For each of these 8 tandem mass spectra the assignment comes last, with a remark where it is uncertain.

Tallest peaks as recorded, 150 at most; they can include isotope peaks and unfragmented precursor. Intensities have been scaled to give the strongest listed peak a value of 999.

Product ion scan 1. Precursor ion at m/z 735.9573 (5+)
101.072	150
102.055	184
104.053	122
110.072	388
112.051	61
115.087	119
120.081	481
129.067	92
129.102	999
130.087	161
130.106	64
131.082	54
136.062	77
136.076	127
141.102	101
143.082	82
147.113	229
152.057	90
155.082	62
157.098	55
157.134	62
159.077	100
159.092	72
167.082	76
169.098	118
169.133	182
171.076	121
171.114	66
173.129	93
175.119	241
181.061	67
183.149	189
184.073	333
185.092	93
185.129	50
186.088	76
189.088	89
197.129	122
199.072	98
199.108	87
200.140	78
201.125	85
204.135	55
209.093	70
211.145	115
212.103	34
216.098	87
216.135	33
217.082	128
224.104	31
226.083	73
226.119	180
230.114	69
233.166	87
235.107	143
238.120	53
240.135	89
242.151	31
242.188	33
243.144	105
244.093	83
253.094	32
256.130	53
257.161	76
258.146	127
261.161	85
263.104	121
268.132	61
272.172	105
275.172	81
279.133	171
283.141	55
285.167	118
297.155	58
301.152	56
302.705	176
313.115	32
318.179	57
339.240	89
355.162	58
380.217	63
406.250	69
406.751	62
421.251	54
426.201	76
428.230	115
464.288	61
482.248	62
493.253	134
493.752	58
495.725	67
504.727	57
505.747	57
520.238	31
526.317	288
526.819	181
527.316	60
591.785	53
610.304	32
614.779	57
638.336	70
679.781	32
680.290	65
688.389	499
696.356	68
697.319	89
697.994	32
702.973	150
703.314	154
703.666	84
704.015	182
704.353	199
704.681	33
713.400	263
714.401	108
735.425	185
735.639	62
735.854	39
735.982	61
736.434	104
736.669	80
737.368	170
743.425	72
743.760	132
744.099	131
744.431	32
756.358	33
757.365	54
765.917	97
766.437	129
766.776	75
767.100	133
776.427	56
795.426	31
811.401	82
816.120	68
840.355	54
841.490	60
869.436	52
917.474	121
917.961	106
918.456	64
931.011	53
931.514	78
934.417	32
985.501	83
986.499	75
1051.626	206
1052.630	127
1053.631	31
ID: NKAS[Phospho]ATDSAN[Deamidated]ESESAAAKPQEASTPVPIKPQAVNGK selected as M+1 (0.20); else NKAS[Phospho]ATDSANESESAAAKPQ[Deamidated]EASTPVPIKPQAVNGK selected as M+1 (0.15); else NKAS[Phospho]ATDSANESESAAAKPQEASTPVPIKPQAVNGK selected as M+2 (0.05); else something else (0.60)
Either deamidation, or the instrument picked a heavier isotope.
Precursor neutral mass: 3674.750 Da (M+1 peak)
Fragment assignments under the best match: 101.072 is immonium Q, 102.055 is immonium E, 129.102 is y1-H2O, 130.087 is y1-NH3, 130.106 is y1-H2O M+1, 147.113 is y1, 204.135 is y2, 226.119 is b2-NH3, 243.144 is b2, 297.155 is b3-NH3, 301.152 is y3-NH3, 318.179 is y3, 421.251 is y8²⁺, 526.317 is y10²⁺, 526.819 is y10²⁺ M+1, 527.316 is y10²⁺ M+2, 713.400 is y7, 714.401 is y7 M+1, 841.490 is y8, 931.011 is y18²⁺, 931.514 is y18²⁺ M+1, 1051.626 is y10, 1052.630 is y10 M+1, 1053.631 is y10 M+2

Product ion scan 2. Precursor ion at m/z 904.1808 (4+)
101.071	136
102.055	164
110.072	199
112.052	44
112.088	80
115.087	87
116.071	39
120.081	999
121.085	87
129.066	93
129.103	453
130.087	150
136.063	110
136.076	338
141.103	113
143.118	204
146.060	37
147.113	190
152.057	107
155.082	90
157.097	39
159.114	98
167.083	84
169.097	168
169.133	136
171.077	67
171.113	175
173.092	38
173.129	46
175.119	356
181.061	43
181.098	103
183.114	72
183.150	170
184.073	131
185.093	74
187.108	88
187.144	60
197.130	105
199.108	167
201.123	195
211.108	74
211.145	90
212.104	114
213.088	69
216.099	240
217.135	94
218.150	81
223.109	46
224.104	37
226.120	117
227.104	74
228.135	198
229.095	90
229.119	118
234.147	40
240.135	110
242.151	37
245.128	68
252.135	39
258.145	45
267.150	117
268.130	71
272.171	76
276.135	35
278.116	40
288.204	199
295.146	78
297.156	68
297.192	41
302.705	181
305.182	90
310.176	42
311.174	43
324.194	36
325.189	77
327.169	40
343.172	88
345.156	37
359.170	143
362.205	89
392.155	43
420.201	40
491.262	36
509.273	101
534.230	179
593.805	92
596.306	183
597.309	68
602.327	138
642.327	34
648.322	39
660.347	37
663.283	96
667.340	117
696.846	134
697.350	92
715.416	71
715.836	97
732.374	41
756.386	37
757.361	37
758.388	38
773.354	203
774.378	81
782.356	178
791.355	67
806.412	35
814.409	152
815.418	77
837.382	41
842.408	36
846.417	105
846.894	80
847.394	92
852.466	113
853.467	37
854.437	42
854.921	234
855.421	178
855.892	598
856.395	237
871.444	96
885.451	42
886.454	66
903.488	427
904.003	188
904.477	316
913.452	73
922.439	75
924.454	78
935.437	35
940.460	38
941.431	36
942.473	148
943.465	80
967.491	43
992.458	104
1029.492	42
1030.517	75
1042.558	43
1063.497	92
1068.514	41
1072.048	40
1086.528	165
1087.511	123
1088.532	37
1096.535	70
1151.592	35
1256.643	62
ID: TNPFNSITT[Phospho]PGGLVSPTAGASSAFGLGSGAFASFGSAK selected as M+2 (0.40); else TNPFNSITTPGGLVS[Phospho]PTAGASSAFGLGSGAFASFGSAK selected as M+2 (0.35); else TNPFNSIT[Phospho]TPGGLVSPTAGASSAFGLGSGAFASFGSAK selected as M+2 (0.10); else something else (0.15)
The peaks do not settle the modification site.
Precursor neutral mass: 3612.694 Da (M+2 peak)
Fragment assignments under the best match: 120.081 is immonium F, 121.085 is immonium F M+1, 129.103 is y1-H2O, 130.087 is y1-NH3, 147.113 is y1, 173.092 is y4-NH3²⁺, 201.123 is y2-NH3, 212.104 is int(PGG), 216.099 is b2, 218.150 is y2, 228.135 is int(GGL), 240.135 is int(LGS-H2O), 258.145 is int(LGS), 276.135 is int(AFG), 295.146 is b3-H2O, 305.182 is y3, 325.189 is int(PGGL), 327.169 is int(PTAG), 359.170 is int(NPF), 362.205 is y4, 491.262 is y5-H2O, 509.273 is y5, 596.306 is y6, 597.309 is y6 M+1, 667.340 is y7, 757.361 is b7-NH3, 774.378 is b7, 814.409 is y8, 815.418 is y8 M+1, 885.451 is y9, 886.454 is y9 M+1, 924.454 is y21²⁺, 942.473 is y10, 1029.492 is y11, 1068.514 is y12-H2O, 1086.528 is y12, 1256.643 is y14

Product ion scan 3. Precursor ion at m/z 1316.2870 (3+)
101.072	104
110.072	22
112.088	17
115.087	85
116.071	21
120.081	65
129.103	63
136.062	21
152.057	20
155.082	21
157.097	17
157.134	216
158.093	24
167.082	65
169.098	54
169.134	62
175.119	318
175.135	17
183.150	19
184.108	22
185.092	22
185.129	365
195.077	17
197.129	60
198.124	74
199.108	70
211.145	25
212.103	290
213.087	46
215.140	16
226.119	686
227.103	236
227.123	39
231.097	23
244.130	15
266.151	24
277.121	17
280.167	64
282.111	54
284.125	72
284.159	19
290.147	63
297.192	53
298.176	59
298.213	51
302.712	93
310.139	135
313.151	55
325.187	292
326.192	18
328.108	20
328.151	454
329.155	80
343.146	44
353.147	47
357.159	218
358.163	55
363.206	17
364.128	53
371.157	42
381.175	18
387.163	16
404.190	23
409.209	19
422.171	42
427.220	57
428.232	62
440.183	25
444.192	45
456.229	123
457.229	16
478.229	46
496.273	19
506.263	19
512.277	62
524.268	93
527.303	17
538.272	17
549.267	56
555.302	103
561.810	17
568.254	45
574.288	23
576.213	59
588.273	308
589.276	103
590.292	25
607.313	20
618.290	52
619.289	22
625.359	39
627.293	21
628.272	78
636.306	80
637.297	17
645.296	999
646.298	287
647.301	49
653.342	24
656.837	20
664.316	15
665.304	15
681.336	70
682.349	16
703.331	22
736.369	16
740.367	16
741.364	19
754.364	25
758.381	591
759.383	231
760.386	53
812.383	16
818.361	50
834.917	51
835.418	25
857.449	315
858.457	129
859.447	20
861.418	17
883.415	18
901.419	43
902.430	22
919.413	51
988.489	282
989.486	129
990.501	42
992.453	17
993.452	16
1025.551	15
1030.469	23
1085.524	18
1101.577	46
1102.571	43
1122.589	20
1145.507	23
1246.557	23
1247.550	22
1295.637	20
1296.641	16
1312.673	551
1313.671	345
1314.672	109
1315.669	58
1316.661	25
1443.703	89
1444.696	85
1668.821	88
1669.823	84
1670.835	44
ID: AIIPETPVTEFEDT[Phospho]PVSPDASPQMPNIMVLGPSNDR selected as M+2 (0.25); else AIIPETPVTEFEDTPVS[Phospho]PDASPQMPNIMVLGPSNDR selected as M+2 (0.20); else AIIPETPVTEFEDTPVSPDAS[Phospho]PQMPNIMVLGPSNDR selected as M+2 (0.20); else AIIPETPVT[Phospho]EFEDTPVSPDASPQMPNIMVLGPSNDR selected as M+2 (0.15); else something else (0.20)
The peaks do not settle the modification site.
Precursor neutral mass: 3945.839 Da (M+2 peak)
Fragment assignments under the best match: 101.072 is immonium Q, 112.088 is immonium R-NH3, 120.081 is immonium F, 155.082 is int(GP), 157.097 is int(SP-CO), 157.134 is a2, 158.093 is y1-NH3, 167.082 is int(SP-H2O), 169.134 is int(PV-CO), 175.119 is y1, 183.150 is int(IP-CO), 184.108 is int(PN-CO), 185.092 is int(SP), 185.129 is b2, 197.129 is int(PV), 198.124 is int(PQ-CO), 199.108 is int(TP), 211.145 is int(IP), 212.103 is int(PN), 213.087 is int(PD), 226.119 is int(PQ), 227.103 is int(PE), 227.123 is int(PQ) M+1, 231.097 is int(ET), 266.151 is int(PVS-H2O), 277.121 is int(EF), 280.167 is int(TPV-H2O), 284.125 is int(PDA), 284.159 is int(PVS), 290.147 is y2, 298.176 is int(TPV), 298.213 is b3, 310.139 is int(PET-H2O), 313.151 is int(SPQ), 325.187 is int(PNI), 326.192 is int(PNI) M+1, 328.151 is int(PET), 329.155 is int(PET) M+1, 343.146 is int(MPN), 357.159 is int(PQM), 358.163 is int(PQM) M+1, 371.157 is int(SPDA), 387.163 is y3-NH3, 404.190 is y3, 427.220 is int(ETPV), 444.192 is int(SPQM), 456.229 is int(MPNI), 457.229 is int(MPNI) M+1, 568.254 is int(PQMPN), 574.288 is int(PVTEF), 588.273 is y5, 589.276 is y5 M+1, 625.359 is b6, 628.272 is y6-NH3, 645.296 is y6, 646.298 is y6 M+1, 647.301 is y6 M+2, 656.837 is y12²⁺, 681.336 is int(PQMPNI), 703.331 is int(PVTEFE), 740.367 is y7-H2O, 741.364 is y7-H2O M+1, 758.381 is y7, 759.383 is y7 M+1, 760.386 is y7 M+2, 834.917 is y15²⁺, 835.418 is y15²⁺ M+1, 857.449 is y8, 858.457 is y8 M+1, 988.489 is y9, 989.486 is y9 M+1, 1101.577 is y10, 1102.571 is y10 M+1, 1295.637 is y12-NH3, 1296.641 is y12-NH3 M+1, 1312.673 is y12, 1313.671 is y12 M+1, 1314.672 is y12 M+2, 1315.669 is y12 M+3, 1443.703 is y13, 1444.696 is y13 M+1, 1668.821 is y15, 1669.823 is y15 M+1, 1670.835 is y15 M+2

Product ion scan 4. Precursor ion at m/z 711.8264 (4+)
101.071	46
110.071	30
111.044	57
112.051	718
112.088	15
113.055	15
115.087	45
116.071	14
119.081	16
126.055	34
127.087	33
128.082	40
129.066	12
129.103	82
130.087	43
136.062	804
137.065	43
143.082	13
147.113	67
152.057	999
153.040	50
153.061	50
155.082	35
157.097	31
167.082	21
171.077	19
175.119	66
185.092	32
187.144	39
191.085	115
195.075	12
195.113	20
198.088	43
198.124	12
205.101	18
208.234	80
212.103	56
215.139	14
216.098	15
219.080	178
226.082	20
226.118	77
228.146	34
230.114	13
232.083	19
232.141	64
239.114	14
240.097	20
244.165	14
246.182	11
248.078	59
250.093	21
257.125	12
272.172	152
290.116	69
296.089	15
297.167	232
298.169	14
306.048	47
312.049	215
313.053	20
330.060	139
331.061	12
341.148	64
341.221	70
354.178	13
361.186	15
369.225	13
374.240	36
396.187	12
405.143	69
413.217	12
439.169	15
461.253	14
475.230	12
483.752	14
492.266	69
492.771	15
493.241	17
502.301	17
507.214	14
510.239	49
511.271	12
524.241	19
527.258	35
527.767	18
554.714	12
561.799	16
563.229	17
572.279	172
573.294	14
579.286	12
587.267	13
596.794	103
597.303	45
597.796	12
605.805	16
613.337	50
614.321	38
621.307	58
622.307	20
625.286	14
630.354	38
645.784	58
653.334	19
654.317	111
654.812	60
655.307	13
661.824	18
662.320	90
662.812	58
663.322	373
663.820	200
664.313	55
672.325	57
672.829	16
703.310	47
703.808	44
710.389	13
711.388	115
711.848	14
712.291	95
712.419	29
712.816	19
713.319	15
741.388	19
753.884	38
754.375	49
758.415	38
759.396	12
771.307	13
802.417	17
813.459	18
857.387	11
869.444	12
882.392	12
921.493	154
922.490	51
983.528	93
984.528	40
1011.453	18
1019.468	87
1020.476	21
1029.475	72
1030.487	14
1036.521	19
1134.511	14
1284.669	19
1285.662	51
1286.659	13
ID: T[Phospho]MTHTATSNTNPPPSNQPQQQQGGIK selected as M+1 (0.35); else TMTHT[Phospho]ATSNTNPPPSNQPQQQQGGIK selected as M+1 (0.15); else TMTHTATSNT[Phospho]NPPPSNQPQQQQGGIK selected as M+1 (0.15); else TMTHTATS[Phospho]NTNPPPSNQPQQQQGGIK selected as M+1 (0.10); else something else (0.25)
The peaks do not settle the modification site.
Precursor neutral mass: 2843.276 Da (M+1 peak)
Fragment assignments under the best match: 101.071 is immonium Q, 110.071 is immonium H, 129.103 is y1-H2O, 130.087 is y1-NH3, 147.113 is y1, 374.240 is y4, 483.752 is y9-NH3²⁺, 492.266 is y9²⁺, 492.771 is y9²⁺ M+1, 502.301 is y5, 554.714 is b10-H2O²⁺, 613.337 is y6-NH3, 625.286 is b6-H3PO4, 630.354 is y6, 741.388 is y7-NH3, 753.884 is y14²⁺, 758.415 is y7, 802.417 is y15²⁺, 869.444 is y8-NH3, 983.528 is y9, 984.528 is y9 M+1

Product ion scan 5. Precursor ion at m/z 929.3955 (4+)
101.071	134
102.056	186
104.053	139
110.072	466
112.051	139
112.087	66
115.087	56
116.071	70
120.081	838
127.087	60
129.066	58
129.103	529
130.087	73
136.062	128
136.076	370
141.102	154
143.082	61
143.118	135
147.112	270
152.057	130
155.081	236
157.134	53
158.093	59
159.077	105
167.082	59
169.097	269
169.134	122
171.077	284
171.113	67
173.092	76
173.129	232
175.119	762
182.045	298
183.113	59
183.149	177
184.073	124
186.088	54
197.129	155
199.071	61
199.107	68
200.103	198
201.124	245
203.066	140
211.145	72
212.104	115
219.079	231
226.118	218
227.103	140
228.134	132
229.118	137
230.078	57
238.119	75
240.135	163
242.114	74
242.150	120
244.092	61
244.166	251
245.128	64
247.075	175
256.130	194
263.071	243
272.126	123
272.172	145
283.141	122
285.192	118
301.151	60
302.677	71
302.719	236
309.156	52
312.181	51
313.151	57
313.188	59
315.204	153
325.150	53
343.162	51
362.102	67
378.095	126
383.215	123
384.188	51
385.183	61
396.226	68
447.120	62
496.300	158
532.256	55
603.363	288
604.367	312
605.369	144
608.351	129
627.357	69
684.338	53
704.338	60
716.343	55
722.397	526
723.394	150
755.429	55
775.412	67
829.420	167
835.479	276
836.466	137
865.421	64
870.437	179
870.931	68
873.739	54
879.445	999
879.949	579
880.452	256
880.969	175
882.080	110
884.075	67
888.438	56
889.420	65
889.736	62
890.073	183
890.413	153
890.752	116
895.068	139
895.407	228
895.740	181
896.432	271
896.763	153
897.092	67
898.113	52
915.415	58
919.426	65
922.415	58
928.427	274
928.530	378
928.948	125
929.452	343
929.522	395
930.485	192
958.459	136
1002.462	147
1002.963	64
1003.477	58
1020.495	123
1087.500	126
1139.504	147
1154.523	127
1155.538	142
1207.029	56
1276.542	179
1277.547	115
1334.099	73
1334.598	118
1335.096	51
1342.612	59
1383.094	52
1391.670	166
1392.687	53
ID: DM[Oxidation]DSATAAGLPGTSSGEQSGGGHHPGSMS[Phospho]DIPEIAHR selected as M+1 (0.40); else DM[Oxidation]DSATAAGLPGTSSGEQSGGGHHPGS[Phospho]MSDIPEIAHR selected as M+1 (0.25); else DM[Oxidation]DSATAAGLPGTSSGEQS[Phospho]GGGHHPGSMSDIPEIAHR selected as M+1 (0.05); else something else (0.30)
The peaks do not settle the modification site.
Precursor neutral mass: 3713.553 Da (M+1 peak)
Fragment assignments under the best match: 101.071 is immonium Q, 102.056 is immonium E, 104.053 is immonium M, 110.072 is immonium H, 112.087 is immonium R-NH3, 158.093 is y1-NH3, 175.119 is y1, 199.071 is b2-CH4SO, 263.071 is b2, 312.181 is y2, 378.095 is b3, 383.215 is y3, 447.120 is b4-H2O, 496.300 is y4, 722.397 is y6, 723.394 is y6 M+1, 835.479 is y7, 1334.099 is y27-H3PO4²⁺, 1334.598 is y27-H3PO4²⁺ M+1, 1335.096 is y27-H3PO4²⁺ M+2, 1383.094 is y27²⁺, 1391.670 is y13-H3PO4

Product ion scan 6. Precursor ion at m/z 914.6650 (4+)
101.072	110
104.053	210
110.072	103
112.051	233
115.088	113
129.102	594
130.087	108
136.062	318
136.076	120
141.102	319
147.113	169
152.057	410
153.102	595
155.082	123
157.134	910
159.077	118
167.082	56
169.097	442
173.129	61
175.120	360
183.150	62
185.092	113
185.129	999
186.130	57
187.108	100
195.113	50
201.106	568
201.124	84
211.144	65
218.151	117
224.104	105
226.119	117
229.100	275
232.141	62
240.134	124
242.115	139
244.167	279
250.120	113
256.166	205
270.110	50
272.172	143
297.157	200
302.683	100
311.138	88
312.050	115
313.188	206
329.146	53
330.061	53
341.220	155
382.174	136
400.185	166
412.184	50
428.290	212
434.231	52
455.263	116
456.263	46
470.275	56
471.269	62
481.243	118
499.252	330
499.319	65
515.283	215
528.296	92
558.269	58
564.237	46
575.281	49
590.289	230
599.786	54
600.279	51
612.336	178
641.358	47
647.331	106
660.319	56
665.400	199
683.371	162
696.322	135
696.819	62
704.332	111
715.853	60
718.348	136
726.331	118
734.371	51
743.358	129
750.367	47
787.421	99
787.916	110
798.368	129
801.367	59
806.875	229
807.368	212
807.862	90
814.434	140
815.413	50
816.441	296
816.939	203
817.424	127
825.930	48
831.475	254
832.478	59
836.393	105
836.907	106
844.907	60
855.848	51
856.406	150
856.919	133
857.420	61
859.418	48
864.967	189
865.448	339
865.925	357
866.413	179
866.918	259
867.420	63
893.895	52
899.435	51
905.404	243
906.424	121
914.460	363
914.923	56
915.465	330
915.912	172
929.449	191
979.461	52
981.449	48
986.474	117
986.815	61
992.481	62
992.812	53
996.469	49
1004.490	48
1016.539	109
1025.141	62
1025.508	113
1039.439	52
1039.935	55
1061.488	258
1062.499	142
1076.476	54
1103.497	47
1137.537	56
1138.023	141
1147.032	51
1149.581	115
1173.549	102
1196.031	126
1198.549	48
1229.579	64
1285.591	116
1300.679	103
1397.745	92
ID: AIAPMPGSS[Phospho]AVIAPSKSAGTS[Phospho]PTESHGVSNNPSSGSR selected as M+2 (0.15); else AIAPMPGSSAVIAPSKS[Phospho]AGTS[Phospho]PTESHGVSNNPSSGSR selected as M+2 (0.10); else AIAPMPGS[Phospho]SAVIAPSKSAGTS[Phospho]PTESHGVSNNPSSGSR selected as M+2 (0.10); else AIAPMPGSSAVIAPS[Phospho]KSAGTS[Phospho]PTESHGVSNNPSSGSR selected as M+2 (0.10); else something else (0.55)
The peaks do not settle the modification site.
Precursor neutral mass: 3654.631 Da (M+2 peak)
Fragment assignments under the best match: 104.053 is immonium M, 110.072 is immonium H, 157.134 is a2, 175.120 is y1, 185.129 is b2, 186.130 is b2 M+1, 224.104 is int(PGS-H2O), 242.115 is int(PGS), 256.166 is b3, 313.188 is int(PSK), 329.146 is int(PSSG), 400.185 is y12³⁺, 590.289 is y6, 599.786 is y12²⁺, 704.332 is y7, 798.368 is y16-NH3²⁺, 806.875 is y16²⁺, 905.404 is y9, 929.449 is b20-NH3²⁺, 986.474 is y10-H2O, 1004.490 is y10, 1039.439 is y21-H2O²⁺, 1039.935 is y21-H2O²⁺ M+1, 1061.488 is y11, 1062.499 is y11 M+1, 1103.497 is y22-H2O²⁺, 1196.031 is y24-NH3²⁺, 1198.549 is y12, 1285.591 is y13

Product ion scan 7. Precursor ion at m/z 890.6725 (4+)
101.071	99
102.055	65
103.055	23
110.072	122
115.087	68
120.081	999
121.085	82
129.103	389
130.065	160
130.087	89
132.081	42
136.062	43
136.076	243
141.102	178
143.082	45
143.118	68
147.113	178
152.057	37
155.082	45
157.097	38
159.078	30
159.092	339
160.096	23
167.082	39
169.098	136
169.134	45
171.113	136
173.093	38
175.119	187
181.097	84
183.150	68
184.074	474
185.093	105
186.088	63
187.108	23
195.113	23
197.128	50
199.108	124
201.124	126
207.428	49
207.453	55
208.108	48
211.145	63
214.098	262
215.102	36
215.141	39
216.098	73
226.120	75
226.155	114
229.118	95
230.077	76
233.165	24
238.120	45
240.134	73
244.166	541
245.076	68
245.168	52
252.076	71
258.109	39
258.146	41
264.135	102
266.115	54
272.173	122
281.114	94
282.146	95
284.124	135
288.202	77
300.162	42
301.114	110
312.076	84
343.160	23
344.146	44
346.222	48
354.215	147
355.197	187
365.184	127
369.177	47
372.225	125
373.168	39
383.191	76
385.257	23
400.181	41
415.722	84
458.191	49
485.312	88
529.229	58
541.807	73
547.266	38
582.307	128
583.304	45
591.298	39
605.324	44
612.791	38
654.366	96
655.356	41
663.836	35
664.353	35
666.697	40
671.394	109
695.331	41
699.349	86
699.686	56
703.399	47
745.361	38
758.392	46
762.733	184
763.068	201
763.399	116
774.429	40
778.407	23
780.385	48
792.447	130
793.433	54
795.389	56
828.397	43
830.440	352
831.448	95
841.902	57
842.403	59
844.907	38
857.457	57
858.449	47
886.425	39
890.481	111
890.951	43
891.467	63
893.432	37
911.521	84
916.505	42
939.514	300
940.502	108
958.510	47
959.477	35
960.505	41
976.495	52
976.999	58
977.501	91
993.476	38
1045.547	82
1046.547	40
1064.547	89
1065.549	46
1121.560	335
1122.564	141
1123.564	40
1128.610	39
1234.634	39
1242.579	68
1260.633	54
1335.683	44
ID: S[Phospho]VDLTRPSMESGFVANDIDLASQSTWWLQPK selected as M+1 (0.90)
Modifications: phosphorylation on S1; Molecular formula: C154H237N40O53PS; Precursor neutral mass: 3558.661 Da (M+1 peak)
Fragment assignments: 101.071 is immonium Q, 102.055 is immonium E, 120.081 is immonium F, 121.085 is immonium F M+1, 129.103 is y1-H2O, 130.087 is y1-NH3, 147.113 is y1, 159.092 is immonium W, 160.096 is immonium W M+1, 169.098 is b2-H3PO4, 226.155 is y2-H2O, 244.166 is y2, 245.168 is y2 M+1, 284.124 is b3-H3PO4, 301.114 is int(AND), 343.160 is int(NDI), 344.146 is int(DID), 354.215 is y3-H2O, 355.197 is y3-NH3, 372.225 is y3, 400.181 is int(VAND), 458.191 is int(NDID), 485.312 is y4, 654.366 is b6-H3PO4, 671.394 is y5, 695.331 is b13-H3PO4²⁺, 780.385 is y13²⁺, 857.457 is y6, 940.502 is y7-H2O, 958.510 is y7, 1045.547 is y8, 1046.547 is y8 M+1, 1242.579 is b12-H3PO4, 1260.633 is y10

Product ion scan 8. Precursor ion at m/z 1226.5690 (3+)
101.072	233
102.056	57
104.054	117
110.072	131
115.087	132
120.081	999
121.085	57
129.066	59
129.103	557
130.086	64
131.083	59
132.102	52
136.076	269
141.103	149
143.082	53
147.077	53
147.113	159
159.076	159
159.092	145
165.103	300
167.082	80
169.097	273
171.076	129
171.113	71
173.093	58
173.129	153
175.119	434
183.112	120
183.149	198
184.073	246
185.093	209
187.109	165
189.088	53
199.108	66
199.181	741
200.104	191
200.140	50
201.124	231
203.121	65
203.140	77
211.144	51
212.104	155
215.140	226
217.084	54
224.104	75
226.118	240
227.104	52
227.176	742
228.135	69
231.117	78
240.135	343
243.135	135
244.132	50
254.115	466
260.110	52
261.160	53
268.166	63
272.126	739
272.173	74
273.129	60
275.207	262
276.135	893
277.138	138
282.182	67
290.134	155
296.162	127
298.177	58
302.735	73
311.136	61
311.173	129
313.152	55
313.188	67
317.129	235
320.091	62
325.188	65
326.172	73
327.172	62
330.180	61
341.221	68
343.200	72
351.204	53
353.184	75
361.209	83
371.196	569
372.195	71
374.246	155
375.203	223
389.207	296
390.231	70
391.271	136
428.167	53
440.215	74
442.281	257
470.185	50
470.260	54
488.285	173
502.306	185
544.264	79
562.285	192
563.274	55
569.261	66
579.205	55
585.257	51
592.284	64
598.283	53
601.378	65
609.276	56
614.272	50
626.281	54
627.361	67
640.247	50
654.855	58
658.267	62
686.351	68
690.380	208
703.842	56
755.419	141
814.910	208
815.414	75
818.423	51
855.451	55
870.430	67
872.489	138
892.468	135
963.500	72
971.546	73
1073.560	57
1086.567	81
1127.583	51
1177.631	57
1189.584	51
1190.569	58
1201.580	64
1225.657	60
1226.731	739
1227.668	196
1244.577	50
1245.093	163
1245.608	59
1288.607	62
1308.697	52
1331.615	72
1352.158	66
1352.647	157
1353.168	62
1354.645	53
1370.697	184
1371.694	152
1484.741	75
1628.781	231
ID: STTVVSEGNPLDESMS[Phospho]PTAHANPYFAHQGQPGLR selected as M+2 (0.45); else STTVVSEGNPLDESMSPT[Phospho]AHANPYFAHQGQPGLR selected as M+2 (0.20); else STTVVSEGNPLDES[Phospho]MSPTAHANPYFAHQGQPGLR selected as M+2 (0.15); else STTVVS[Phospho]EGNPLDESMSPTAHANPYFAHQGQPGLR selected as M+2 (0.10)
The peaks do not settle the modification site.
Precursor neutral mass: 3676.685 Da (M+2 peak)
Fragment assignments under the best match: 101.072 is immonium Q, 102.056 is immonium E, 104.054 is immonium M, 110.072 is immonium H, 120.081 is immonium F, 121.085 is immonium F M+1, 136.076 is immonium Y, 171.076 is b2-H2O, 175.119 is y1, 189.088 is b2, 268.166 is int(PGL), 272.126 is b3-H2O, 273.129 is b3-H2O M+1, 290.134 is b3, 325.188 is int(NPL), 326.172 is int(PLD), 361.209 is a4, 371.196 is b4-H2O, 389.207 is b4, 440.215 is int(NPLD), 442.281 is y4, 470.260 is b5-H2O, 592.284 is int(PTAHAN), 627.361 is y6, 755.419 is y7, 892.468 is y8, 963.500 is y9, 1352.158 is y25-H3PO4²⁺, 1370.697 is y12, 1371.694 is y12 M+1, 1484.741 is y13

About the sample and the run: Biological source: Neurospora crassa. Protease used: trypsin. Spectrometer: Q Exactive.